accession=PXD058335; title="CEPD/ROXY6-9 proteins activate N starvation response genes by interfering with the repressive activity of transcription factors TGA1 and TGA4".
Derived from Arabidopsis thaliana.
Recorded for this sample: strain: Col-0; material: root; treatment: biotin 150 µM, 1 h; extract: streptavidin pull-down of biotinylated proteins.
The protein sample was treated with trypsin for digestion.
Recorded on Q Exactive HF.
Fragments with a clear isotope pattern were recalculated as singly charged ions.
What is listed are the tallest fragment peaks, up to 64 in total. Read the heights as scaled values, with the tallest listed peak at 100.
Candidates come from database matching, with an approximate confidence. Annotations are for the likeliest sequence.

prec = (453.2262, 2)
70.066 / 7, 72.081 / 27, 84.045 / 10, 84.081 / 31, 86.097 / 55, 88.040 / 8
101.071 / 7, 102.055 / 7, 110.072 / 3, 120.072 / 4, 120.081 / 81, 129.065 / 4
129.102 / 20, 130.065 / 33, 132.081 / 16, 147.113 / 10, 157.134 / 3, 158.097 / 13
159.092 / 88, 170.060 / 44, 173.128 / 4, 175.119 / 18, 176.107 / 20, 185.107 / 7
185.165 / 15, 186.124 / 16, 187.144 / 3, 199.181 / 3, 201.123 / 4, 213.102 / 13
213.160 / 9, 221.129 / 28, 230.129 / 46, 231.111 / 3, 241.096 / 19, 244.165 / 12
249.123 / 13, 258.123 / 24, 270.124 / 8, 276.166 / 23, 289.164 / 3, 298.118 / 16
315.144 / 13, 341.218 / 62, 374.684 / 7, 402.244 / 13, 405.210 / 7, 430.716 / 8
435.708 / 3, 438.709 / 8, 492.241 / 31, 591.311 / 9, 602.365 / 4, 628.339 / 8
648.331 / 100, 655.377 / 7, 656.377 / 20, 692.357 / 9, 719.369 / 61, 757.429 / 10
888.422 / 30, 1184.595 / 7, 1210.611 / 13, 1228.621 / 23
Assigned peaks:
y(1) +R 175.119
y(2) +T 276.166
y(3) +E 405.210
y(4) +S 492.241
y(5) +V 591.311
y(6) +G 648.331
y(7) +A 719.369
b(2) +WA 258.123
b(3) +G 315.144
a(2) 230.129
imm V 72.081
imm E-H2O 84.045
imm E 102.055
imm W 159.092
Match: WAGVSETR
Reliability: firm, 99%
PTMs: none; Formula: C39H60N12O13; Matched intensity: 38%; Precursor neutral mass: 904.438 Da; Stretches of unproven order: none